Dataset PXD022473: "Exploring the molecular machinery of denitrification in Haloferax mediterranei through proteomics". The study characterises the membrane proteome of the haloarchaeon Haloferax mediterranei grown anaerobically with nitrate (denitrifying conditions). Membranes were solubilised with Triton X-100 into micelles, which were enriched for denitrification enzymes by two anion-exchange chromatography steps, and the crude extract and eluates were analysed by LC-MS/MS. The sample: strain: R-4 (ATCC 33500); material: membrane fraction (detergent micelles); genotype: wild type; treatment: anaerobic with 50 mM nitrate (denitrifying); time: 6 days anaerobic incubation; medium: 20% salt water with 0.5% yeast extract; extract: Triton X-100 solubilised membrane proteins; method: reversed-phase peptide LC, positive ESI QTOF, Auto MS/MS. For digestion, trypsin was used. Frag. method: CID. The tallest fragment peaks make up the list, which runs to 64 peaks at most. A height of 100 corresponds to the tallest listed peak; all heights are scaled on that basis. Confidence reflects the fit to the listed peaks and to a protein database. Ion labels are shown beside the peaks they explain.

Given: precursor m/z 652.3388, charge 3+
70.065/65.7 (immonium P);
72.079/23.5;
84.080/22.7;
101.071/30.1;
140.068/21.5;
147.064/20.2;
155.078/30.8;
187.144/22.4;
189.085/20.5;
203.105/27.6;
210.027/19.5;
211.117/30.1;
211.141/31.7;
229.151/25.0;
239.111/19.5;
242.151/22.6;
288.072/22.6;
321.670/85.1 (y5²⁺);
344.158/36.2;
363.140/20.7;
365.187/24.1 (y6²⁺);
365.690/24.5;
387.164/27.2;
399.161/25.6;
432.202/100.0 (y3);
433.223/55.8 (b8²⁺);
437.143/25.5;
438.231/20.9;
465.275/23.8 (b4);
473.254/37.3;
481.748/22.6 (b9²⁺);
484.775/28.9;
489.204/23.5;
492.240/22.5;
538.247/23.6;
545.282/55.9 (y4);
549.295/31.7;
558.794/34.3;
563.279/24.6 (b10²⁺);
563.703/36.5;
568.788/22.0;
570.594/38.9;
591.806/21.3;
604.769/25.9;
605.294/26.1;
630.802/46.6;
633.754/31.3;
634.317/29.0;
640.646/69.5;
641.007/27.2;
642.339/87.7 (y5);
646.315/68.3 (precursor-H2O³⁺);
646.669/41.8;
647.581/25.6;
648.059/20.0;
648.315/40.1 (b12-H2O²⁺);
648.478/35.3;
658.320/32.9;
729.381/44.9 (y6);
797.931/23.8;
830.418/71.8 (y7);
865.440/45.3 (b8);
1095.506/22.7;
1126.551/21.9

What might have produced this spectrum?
{"LLTHPESSPYTSPIPC(cam)R": 0.90}

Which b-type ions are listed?
b4, b8, b9 and b10.

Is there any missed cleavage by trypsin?
Zero missed sites.

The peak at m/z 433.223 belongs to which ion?
m/z 433.223, ion b8²⁺, the first 8 residues (LLTHPESS), charge 2+.